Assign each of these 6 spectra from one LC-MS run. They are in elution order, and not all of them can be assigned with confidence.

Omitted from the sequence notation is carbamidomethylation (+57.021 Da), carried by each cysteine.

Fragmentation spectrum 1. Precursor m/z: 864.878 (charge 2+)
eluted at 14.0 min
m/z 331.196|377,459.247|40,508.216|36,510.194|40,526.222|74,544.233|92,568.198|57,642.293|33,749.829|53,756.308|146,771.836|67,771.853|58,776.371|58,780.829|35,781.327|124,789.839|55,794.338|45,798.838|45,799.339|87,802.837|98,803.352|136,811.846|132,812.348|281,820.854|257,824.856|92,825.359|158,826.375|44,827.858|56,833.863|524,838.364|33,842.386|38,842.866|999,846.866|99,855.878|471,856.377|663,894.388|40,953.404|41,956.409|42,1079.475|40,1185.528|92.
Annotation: no assignments
Best candidate: unassigned

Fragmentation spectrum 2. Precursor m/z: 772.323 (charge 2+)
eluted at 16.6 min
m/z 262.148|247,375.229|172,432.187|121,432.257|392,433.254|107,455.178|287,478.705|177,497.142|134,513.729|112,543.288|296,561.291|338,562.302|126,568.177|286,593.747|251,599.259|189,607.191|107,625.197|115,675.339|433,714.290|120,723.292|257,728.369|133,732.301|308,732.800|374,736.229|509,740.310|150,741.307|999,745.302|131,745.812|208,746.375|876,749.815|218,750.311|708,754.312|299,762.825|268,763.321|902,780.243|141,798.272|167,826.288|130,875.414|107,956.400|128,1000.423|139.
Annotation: 262.148 = y2, 375.229 = y3, 432.257 = y4, 497.142 = b4, 543.288 = y5-H2O, 561.291 = y5, 568.177 = b5, 593.747 = y11++, 675.339 = y6, 728.369 = y7-H2O, 746.375 = y7, 763.321 = precursor-H2O++, 780.243 = b7-H2O, 798.272 = b7, 875.414 = y8
Best candidate: ELDDATEANEGLSR with an aluminium ion in place of three protons (+23.958 Da) (unlocalised)
Conf.: 90%
Other candidates: none found

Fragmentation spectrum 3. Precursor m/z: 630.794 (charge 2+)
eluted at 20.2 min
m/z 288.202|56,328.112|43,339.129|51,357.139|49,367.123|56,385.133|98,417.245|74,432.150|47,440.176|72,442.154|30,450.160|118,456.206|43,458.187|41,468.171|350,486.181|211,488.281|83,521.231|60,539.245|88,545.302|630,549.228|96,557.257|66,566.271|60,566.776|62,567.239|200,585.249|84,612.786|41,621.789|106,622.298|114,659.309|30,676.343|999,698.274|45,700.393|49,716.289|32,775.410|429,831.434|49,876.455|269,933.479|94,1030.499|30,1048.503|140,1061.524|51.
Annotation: 456.206 = b4, 488.281 = y4, 545.302 = y5, 557.257 = a5, 567.239 = b5-H2O, 585.249 = b5, 621.789 = precursor-H2O++, 659.309 = y6-NH3, 676.343 = y6, 698.274 = b6-H2O, 716.289 = b6
Best candidate: D[Dehydrated]TKEEMGELAR
Conf.: 15%
Other candidates: DT[Dehydrated]KEEMGELAR [15%]; DTKE[Dehydrated]EMGELAR [5%]

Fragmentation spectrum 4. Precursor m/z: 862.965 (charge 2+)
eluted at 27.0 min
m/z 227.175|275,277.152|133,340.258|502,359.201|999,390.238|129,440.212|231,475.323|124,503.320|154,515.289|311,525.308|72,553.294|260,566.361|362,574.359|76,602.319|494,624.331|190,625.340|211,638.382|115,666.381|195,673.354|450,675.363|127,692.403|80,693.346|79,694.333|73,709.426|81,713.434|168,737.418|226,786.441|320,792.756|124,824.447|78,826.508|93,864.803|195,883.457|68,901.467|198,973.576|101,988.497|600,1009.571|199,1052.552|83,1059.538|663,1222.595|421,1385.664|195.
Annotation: 440.212 = b4, 553.294 = b5, 638.382 = a6, 666.381 = b6, 737.418 = b7, 824.447 = b8, 883.457 = y8-H2O, 901.467 = y8, 988.497 = y9, 1059.538 = y10
Best candidate: PENVLLASADPFPQVK
Conf.: 70%
Other candidates: none found

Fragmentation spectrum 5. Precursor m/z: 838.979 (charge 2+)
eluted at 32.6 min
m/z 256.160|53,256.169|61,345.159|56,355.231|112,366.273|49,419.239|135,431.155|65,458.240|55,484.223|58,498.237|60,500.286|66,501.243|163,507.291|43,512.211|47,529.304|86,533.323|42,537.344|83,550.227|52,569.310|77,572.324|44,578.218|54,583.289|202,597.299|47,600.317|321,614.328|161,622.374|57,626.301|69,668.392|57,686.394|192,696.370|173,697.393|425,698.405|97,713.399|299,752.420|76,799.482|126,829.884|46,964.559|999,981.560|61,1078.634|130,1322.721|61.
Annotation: 256.169 = b3, 345.159 = int(VNM), 355.231 = b4, 419.239 = int(LPAH), 458.240 = int(VNMI), 529.304 = y4, 572.324 = a6, 583.289 = b6-NH3, 600.317 = b6, 696.370 = b7-NH3, 697.393 = y6, 713.399 = b7, 752.420 = y14-NH3++, 964.559 = y9, 1322.721 = y12
Best candidate: GVVVNMIPGLPAHILF
Conf.: 90%
Other candidates: none found
Share of listed intensity explained: 61% | Specificity: one end was not made by the enzyme | Residues whose order the peaks leave open: G1-V3, N5-M6, P8-L10, P11-A12, H13-F16

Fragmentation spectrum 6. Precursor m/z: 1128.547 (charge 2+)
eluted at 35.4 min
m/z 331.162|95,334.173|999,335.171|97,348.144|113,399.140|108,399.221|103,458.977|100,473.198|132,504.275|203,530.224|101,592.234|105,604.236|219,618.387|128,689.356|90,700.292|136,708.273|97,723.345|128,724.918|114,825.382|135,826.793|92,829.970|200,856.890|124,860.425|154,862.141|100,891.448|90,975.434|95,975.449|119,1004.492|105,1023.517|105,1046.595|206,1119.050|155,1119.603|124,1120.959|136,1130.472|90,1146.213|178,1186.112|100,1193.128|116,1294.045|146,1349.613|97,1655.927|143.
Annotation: 334.173 = y3, 473.198 = b5, 504.275 = y5, 604.236 = b6, 700.292 = b7-NH3
Best candidate: NSEAAMLQELNFGAYLGLPAF
Conf.: 60%
Other candidates: none found

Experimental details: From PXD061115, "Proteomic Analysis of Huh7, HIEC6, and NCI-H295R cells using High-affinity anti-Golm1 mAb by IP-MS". The sample comes from Homo sapiens. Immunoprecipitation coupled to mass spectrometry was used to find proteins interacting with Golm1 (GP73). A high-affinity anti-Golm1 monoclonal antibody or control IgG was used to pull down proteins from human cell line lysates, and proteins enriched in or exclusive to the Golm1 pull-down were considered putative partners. Conditions of this sample: strain: NCI-H295R; treatment: control IgG pull-down; extract: immunoprecipitation. Proteins were proteolysed with trypsin. What were the spectra measured on? Bruker Daltonics timsTOF series.